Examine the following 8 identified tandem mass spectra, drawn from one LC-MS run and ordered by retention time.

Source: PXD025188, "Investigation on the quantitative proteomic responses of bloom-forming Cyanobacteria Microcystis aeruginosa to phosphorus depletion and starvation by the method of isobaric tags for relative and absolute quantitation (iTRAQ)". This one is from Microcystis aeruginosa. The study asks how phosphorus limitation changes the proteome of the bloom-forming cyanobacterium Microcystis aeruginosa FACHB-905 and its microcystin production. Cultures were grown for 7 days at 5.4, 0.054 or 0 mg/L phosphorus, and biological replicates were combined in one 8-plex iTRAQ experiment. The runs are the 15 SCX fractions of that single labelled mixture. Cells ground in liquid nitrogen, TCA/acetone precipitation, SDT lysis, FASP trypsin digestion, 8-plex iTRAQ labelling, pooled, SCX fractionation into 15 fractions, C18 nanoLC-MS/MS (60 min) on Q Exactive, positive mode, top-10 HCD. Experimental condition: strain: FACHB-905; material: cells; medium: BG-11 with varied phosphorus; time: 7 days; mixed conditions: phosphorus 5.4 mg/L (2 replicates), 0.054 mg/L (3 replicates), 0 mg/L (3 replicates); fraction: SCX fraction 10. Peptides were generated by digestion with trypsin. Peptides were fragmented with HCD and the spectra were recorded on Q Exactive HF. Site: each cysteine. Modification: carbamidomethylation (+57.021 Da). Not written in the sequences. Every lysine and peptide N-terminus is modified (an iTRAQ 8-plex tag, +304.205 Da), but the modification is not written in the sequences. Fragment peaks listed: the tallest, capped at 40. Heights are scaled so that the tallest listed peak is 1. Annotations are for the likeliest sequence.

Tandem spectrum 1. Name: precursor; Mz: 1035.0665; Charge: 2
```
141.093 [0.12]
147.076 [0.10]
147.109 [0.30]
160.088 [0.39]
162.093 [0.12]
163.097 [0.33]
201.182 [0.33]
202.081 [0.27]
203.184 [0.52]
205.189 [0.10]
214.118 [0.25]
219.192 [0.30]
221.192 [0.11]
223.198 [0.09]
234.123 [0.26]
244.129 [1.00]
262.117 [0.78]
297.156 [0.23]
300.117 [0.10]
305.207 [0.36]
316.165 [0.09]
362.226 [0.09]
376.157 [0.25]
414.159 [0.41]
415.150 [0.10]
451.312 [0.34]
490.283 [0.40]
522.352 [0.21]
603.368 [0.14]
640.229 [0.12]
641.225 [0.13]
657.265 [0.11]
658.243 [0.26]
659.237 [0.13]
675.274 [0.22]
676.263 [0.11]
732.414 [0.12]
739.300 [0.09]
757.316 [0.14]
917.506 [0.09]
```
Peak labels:
451.31,y1 +K
522.35,y2 +A
362.23,b1 +G
490.28,b2 +Q
603.37,b3 +I
732.41,b4 +E
917.51,b6 +GQ
305.21,cleaved tag
Candidates:
#1 GQIEGQETETGIAK (90%)
Calculated mass: 2068.1262 Da
Species: Microcystis aeruginosa
Neutral mass: 2068.118 Da
Order taken from the database: G5-Q6, E7-I12

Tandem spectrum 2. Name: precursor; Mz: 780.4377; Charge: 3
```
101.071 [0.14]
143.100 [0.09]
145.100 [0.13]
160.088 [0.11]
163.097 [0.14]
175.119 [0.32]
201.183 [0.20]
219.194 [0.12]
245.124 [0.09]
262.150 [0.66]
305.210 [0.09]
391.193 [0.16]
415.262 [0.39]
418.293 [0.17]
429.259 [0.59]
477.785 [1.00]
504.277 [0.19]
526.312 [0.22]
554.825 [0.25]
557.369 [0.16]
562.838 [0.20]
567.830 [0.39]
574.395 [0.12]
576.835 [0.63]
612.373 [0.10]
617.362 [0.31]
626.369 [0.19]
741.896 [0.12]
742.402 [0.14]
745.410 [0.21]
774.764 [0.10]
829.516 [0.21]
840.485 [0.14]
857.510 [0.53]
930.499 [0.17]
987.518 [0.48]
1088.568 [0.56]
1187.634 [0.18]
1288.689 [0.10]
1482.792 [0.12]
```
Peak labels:
175.12,y1 +R
262.15,y2 +S
391.19,y3 +E
504.28,y4 +L
617.36,y5 +L
745.41,y6 +Q
930.50,y8 +GQ
987.52,y9 +G
1088.57,y10 +T
1187.63,y11 +V
1288.69,y12 +T
1482.79,y14 +PP
741.90,y14^2
418.29,b1 +L
574.40,b2 +R
857.51,b5 +PGE
429.26,b5^2
477.79,b6^2 +P
526.31,b7^2 +P
576.84,b8^2 +T
626.37,b9^2 +V
245.12,y2-17
557.37,b2-17
840.49,b5-17
567.83,b8-18^2
829.52,a5
774.76,precursor-17^3
101.07,immonium Q
305.21,cleaved tag
742.40,y14^2+i
Candidates:
#1 LRPGEPPTVTGGQQLLESR (99%)
Calculated mass: 2338.2912 Da
Species: Microcystis aeruginosa
Neutral mass: 2338.291 Da
Order taken from the database: P3-E5, G12-Q13

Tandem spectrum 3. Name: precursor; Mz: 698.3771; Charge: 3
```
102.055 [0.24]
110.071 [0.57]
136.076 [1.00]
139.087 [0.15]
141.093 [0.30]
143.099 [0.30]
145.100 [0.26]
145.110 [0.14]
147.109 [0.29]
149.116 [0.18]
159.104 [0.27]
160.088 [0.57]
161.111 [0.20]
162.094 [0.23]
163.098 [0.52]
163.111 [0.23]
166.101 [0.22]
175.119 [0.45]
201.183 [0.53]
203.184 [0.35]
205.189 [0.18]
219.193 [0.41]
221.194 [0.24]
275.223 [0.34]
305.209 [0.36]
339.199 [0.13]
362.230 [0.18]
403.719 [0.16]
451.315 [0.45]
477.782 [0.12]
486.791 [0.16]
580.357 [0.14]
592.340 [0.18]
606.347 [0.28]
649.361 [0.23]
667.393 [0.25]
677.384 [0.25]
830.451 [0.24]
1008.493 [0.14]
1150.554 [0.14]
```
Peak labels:
451.32,y1 +K
580.36,y2 +E
667.39,y3 +S
830.45,y4 +Y
362.23,b1 +G
606.35,b3 +PF
677.38,b4 +A
1008.49,b7 +ESD
1150.55,b9 +AA
102.06,immonium E
136.08,immonium Y
305.21,cleaved tag
Candidates:
#1 GPFAESDAAIYSEK (90%)
Calculated mass: 2092.0938 Da
Species: Microcystis aeruginosa
Neutral mass: 2092.109 Da
Order taken from the database: P2-F3, E5-D7

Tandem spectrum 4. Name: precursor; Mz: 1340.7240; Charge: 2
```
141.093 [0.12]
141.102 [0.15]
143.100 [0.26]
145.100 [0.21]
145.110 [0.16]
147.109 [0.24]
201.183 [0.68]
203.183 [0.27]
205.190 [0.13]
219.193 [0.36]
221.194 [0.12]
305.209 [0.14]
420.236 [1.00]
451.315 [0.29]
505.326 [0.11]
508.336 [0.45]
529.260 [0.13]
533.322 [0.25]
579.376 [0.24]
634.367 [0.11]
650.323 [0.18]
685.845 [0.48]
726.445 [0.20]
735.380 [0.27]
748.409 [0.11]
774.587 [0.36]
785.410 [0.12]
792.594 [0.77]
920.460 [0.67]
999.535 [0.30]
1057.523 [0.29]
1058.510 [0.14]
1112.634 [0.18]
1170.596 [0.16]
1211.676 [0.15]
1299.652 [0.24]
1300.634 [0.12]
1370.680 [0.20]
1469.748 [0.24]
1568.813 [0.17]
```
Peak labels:
451.32,y1 +K
508.34,y2 +G
579.38,y3 +A
726.45,y4 +F
999.54,y7 +SGE
1112.63,y8 +I
1211.68,y9 +V
420.24,b1 +D
533.32,b2 +L
634.37,b3 +T
748.41,b5 +GG
920.46,b7 +GD
1057.52,b8 +H
1170.60,b9 +L
1299.65,b10 +E
650.32,b10^2
1370.68,b11 +A
685.85,b11^2
1469.75,b12 +V
735.38,b12^2
1568.81,b13 +V
505.33,a2
305.21,cleaved tag
Candidates:
#1 DLTGGGDHLEAVVISGEFAGK (99%)
Calculated mass: 2679.4329 Da
Species: Microcystis aeruginosa
Neutral mass: 2679.433 Da
Order taken from the database: G6-D7, S15-E17

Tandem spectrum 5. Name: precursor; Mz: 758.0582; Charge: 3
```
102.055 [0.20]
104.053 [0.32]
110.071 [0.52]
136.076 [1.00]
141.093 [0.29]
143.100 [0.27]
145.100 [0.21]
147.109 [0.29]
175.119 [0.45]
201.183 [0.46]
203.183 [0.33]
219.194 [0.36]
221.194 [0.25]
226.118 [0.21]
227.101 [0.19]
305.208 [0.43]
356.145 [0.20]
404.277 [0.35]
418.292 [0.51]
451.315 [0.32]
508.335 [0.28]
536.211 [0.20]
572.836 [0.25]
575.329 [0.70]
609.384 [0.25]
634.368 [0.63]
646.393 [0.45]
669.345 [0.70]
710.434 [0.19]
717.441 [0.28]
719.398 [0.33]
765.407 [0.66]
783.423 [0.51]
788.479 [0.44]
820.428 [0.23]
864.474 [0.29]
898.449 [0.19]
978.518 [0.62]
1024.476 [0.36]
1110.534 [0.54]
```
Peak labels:
175.12,y1 +R
575.33,y5
783.42,y7 +HA
898.45,y8 +D
1110.53,y10 +PD
418.29,b1 +I
634.37,b3 +SE
765.41,b4 +M
864.47,b5 +V
978.52,b6 +N
536.21,internal PDDHA
102.06,immonium E
104.05,immonium M
110.07,immonium H
Candidates:
#1 ISEMVNLAPDDHAPFVGR (99%)
Calculated mass: 2271.1625 Da
Species: Microcystis aeruginosa
Neutral mass: 2271.153 Da
Order taken from the database: S2-E3, L7-A8, P9-D10, H12-A13, P14-G17

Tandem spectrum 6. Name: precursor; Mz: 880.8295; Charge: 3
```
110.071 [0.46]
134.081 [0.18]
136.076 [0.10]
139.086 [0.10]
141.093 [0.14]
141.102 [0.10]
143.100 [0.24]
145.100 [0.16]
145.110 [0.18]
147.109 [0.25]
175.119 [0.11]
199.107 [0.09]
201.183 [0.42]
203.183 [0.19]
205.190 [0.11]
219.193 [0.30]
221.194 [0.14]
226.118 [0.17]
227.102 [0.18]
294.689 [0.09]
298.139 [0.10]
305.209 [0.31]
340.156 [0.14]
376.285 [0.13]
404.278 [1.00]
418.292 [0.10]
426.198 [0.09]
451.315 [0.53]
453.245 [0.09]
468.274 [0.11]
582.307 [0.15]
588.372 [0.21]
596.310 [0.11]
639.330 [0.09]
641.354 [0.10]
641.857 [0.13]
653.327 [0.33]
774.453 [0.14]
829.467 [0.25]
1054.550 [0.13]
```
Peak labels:
451.32,y1 +K
468.27,b1 +Y
1054.55,b7
596.31,b8^2 +H
653.33,b9^2 +N
110.07,immonium H
136.08,immonium Y
305.21,cleaved tag
Candidates:
#1 YFGPIDGHNIPELIATFK (90%)
Calculated mass: 2639.4573 Da
Species: Microcystis aeruginosa
Neutral mass: 2639.467 Da
Order taken from the database: F2-G7, I10-F17

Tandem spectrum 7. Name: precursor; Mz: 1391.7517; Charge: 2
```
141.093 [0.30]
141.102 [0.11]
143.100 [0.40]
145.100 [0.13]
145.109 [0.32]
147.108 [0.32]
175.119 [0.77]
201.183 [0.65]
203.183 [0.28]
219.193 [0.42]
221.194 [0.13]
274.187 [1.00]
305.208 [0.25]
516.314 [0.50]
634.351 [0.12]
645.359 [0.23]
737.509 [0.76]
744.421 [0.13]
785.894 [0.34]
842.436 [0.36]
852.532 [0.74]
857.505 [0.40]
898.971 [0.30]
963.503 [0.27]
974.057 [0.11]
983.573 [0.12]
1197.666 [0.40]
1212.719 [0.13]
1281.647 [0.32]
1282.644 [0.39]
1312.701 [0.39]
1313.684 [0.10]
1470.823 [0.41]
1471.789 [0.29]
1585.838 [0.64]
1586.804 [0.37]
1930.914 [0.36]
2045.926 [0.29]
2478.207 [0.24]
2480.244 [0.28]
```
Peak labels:
175.12,y1 +R
274.19,y2 +V
516.31,y4 +LE
645.36,y5 +E
744.42,y6 +V
857.51,y7 +L
1212.72,y10 +LLE
1470.82,y12 +EE
1585.84,y13 +D
737.51,b1 +K
852.53,b2 +D
983.57,b3 +M
1197.67,b5 +VD
1312.70,b6 +D
842.44,b9^2 +EEL
898.97,b10^2 +L
963.50,b11^2 +E
Candidates:
#1 KDMVDDEELLELVELEVR (99%)
Calculated mass: 2781.4931 Da
Species: Microcystis aeruginosa
Neutral mass: 2781.489 Da
Order taken from the database: V4-D5, L15-E16

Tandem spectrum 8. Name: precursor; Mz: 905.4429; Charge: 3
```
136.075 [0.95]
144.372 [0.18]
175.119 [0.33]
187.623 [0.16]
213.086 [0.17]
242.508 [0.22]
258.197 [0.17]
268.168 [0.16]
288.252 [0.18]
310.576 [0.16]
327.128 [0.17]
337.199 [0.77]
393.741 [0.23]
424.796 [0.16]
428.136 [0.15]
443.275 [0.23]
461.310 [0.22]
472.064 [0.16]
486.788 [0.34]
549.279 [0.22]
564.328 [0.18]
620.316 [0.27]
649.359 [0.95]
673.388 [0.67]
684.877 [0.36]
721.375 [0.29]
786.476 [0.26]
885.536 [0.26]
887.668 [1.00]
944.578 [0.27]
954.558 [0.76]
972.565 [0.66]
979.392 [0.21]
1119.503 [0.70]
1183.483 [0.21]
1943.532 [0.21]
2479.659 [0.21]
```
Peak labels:
175.12,y1 +R
549.28,y4 +TCL
620.32,y5 +A
721.38,y6 +T
461.31,b1 +R
673.39,b3 +PD
337.20,b3^2
786.48,b4 +I
393.74,b4^2
885.54,b5 +V
443.28,b5^2
972.57,b6 +S
486.79,b6^2
649.36,b10^2
684.88,b11^2 +A
1119.50,y10-64
954.56,b6-18
944.58,a6
213.09,internal PD
136.08,immonium Y
Candidates:
#1 RPDIVSPGGNAYGEEM[Oxidation]TATCLR (99%)
Calculated mass: 2713.3107 Da
Species: Microcystis aeruginosa
Neutral mass: 2713.307 Da
Order taken from the database: P2-D3, P7-N10, Y12-M16, T19-L21